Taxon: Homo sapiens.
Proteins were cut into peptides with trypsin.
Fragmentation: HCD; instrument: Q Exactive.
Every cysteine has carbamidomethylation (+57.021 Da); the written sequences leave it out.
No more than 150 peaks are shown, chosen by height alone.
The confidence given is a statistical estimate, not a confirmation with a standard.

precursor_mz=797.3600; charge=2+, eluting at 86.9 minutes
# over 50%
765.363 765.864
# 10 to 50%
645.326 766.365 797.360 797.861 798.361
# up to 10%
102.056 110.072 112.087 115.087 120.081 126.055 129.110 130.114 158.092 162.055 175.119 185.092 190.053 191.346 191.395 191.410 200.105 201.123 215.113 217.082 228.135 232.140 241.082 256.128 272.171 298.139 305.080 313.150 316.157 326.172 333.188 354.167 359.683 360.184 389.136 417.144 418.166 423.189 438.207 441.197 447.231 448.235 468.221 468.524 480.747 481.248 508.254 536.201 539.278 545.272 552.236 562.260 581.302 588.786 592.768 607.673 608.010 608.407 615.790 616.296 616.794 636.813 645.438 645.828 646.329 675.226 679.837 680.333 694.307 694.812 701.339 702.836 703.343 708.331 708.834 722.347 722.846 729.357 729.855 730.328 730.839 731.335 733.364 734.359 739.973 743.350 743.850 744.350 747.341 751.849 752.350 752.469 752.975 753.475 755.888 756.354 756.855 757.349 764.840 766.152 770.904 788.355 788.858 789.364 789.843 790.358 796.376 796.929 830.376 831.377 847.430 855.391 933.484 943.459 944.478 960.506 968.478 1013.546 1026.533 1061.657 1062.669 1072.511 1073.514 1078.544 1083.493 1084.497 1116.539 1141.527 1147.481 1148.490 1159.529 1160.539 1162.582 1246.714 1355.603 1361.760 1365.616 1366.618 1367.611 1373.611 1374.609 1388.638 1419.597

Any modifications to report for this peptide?
Yes, it is modified: acetylation on the N-terminus and oxidation on M1.

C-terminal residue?
Arginine, written R.

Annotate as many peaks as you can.
175.119 y1 +R
232.140 y2 +G
333.188 y3 +T
447.231 y4 +N
562.260 y5 +D
359.683 y6²⁺ +R
480.747 y8²⁺ +LE
545.272 y9²⁺ +E
588.786 y10²⁺ +S
645.326 y11²⁺ +L
702.836 y12²⁺ +D
190.053 b1 +[Acetyl]-M[Oxidation]
305.080 b2 +D
418.166 b3 +L
1419.597 b12
158.092 y1-NH3
215.113 y2-NH3
701.339 y6-NH3
830.376 y7-NH3
943.459 y8-NH3
1072.511 y9-NH3
1159.529 y10-NH3
636.813 y11-NH3²⁺
241.082 b2-CH4SO
354.167 b3-CH4SO
441.197 b4-CH4SO
1083.493 b9-CH4SO
1355.603 b12-CH4SO
765.363 parent-CH4SO²⁺
788.355 parent-H2O²⁺
797.360 parent²⁺
102.056 immonium E
112.087 immonium R-NH3
360.184 y6²⁺ isotope
448.235 y4 isotope
481.248 y8²⁺ isotope
645.828 y11²⁺ isotope
646.329 y11²⁺ 2nd isotope
703.343 y12²⁺ isotope
765.864 parent-CH4SO²⁺ isotope
766.365 parent-CH4SO²⁺ 2nd isotope
788.858 parent-H2O²⁺ isotope
789.364 parent-H2O²⁺ 2nd isotope
797.861 parent²⁺ isotope
798.361 parent²⁺ 2nd isotope
831.377 y7-NH3 isotope
1073.514 y9-NH3 isotope
1084.497 b9-CH4SO isotope
1160.539 y10-NH3 isotope

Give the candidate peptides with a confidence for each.
  [Acetyl]-M[Oxidation]DLSELERDNTGR (confidence 99%)

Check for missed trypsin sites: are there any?
1, on the C-terminal side of R8.